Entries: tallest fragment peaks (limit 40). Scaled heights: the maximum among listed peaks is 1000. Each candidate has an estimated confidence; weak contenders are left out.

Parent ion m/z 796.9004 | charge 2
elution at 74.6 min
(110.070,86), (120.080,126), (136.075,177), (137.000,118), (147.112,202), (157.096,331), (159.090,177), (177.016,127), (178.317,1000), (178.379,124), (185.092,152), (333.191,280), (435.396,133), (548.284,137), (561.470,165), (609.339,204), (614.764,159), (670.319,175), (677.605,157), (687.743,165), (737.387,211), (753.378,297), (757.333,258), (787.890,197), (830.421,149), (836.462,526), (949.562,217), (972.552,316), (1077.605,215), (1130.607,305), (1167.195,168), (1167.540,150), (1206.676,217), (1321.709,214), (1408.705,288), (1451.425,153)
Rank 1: SPSDEQIVQYIWK
Probability: 99%
Other candidates: none
Molecular formula: C73H109N17O23; Theoretical neutral mass: 1591.7882 Da; Precursor mass error: -1.2 ppm; Explained intensity: 44%; Cleavages seen: 8 of 12; Specificity: one end was not made by the enzyme
Assigned peaks: y1 (147.112) | y2 (333.191) | y4 (609.339) | y5 (737.387) | y6 (836.462) | y8 (1077.605) | y11 (1408.705) | y12^2 (753.378) | b2 (185.092) | b7 (757.333) | a2 (157.096) | precursor-18^2 (787.890) | imm. Y (136.075) | imm. W (159.090)

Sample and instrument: The study's record names Yarrowia lipolytica and Rhodotorula toruloides. Sample conditions: strain: IFO0880; material: cells; method: label-free data-dependent acquisition, Orbitrap Fusion Lumos. The sample was digested using trypsin. Spectra were acquired by HCD fragmentation.